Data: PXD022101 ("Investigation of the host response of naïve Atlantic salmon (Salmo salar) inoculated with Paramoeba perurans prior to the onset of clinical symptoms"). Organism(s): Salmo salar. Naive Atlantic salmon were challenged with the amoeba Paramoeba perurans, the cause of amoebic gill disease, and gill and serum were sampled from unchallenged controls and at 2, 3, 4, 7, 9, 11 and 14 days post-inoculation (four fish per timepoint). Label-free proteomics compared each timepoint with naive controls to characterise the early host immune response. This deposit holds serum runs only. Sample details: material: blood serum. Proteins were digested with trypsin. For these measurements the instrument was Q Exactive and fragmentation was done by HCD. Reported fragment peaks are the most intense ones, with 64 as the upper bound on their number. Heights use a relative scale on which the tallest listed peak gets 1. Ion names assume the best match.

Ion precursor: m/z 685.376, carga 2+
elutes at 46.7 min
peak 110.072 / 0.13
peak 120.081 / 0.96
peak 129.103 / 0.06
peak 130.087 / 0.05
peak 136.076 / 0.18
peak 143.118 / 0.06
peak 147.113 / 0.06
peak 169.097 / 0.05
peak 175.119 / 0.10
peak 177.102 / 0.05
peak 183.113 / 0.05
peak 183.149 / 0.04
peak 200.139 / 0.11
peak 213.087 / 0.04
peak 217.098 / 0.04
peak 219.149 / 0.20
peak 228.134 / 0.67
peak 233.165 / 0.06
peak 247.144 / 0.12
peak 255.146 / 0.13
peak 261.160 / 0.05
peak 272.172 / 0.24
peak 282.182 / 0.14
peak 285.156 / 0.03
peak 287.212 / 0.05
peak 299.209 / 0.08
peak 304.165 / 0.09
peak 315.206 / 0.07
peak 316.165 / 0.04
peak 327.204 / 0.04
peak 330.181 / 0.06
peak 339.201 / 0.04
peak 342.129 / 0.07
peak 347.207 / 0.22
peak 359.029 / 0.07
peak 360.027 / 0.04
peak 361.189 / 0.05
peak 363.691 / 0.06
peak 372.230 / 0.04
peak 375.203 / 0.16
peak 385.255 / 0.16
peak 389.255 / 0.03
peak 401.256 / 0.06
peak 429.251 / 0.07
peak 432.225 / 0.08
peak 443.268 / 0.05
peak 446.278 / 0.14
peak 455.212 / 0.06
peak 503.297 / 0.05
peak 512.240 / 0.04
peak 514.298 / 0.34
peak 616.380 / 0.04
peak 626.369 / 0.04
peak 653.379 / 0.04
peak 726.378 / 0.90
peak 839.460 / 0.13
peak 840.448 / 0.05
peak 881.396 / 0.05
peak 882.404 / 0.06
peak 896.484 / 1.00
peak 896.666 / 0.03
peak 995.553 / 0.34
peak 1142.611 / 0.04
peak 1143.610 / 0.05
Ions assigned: y1 (175.119) | y2 (272.172) | y3 (385.255) | y4 (514.298) | y6 (726.378) | y6^2 (363.691) | y7 (839.460) | y8 (896.484) | y9 (995.553) | y10 (1142.611) | b3 (228.134) | b4 (375.203) | y2-NH3 (255.146) | b7-H2O (626.369) | a3 (200.139) | a4 (347.207) | internal PD (213.087) | internal FV-CO (219.149) | internal LF-CO (233.165) | internal FV (247.144) | internal LF (261.160) | internal FVG (304.165) | internal PDE (342.129) | internal LPDE (455.212) | imm. F (120.081) | y10 isotope (1143.610)
Assignment: GGLFVGLPDEIPR
ID confidence: 99%
Competing matches: -
Molecular formula: C63H100N16O18
Monoisotopic mass: 1368.7402 Da
Intensity explained: 73%
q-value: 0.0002
Neutral mass: 1368.737 Da